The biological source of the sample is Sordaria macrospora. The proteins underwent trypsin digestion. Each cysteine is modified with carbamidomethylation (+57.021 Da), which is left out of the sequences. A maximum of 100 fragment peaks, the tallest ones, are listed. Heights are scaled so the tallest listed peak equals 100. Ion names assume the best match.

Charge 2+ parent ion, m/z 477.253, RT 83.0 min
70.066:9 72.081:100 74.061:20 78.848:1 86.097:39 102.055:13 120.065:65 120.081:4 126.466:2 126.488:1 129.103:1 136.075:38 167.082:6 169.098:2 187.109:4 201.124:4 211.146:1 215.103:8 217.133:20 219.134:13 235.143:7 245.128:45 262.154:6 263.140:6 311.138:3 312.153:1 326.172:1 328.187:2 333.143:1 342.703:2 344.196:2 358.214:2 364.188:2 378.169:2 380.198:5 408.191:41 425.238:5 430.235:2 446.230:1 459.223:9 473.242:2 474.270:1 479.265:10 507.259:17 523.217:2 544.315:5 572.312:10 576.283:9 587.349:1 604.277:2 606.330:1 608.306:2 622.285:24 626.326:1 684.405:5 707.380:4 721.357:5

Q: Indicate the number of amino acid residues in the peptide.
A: 8 residues.

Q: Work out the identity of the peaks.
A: 120.07 [y1+ +T]; 219.13 [y2+ +V]; 215.10 [b2+ +VD]; 328.19 [b3+ +I]; 425.24 [b4+ +P]; 572.31 [b5+ +F]; 102.06 [y1-H2O+]; 201.12 [y2-H2O+]; 364.19 [y3-H2O+]; 608.31 [y5-H2O+]; 187.11 [a2+]; 544.32 [a5+]; 211.15 [internal IP]; 217.13 [internal PF-CO]; 235.14 [internal YV-CO]; 245.13 [internal PF]; 263.14 [internal YV]; 311.14 [internal FY]; 326.17 [internal DIP]; 358.21 [internal IPF]; 408.19 [internal PFY]; 473.24 [internal DIPF]; 507.26 [internal PFYV]; 70.07 [immonium P]; 72.08 [immonium V]; 74.06 [immonium T]; 86.10 [immonium L/I]; 120.08 [immonium F]; 136.08 [immonium Y]

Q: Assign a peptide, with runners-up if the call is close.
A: VDIPFYVT
Confidence: 99%
Also possible: -

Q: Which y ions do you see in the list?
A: y1 and y2.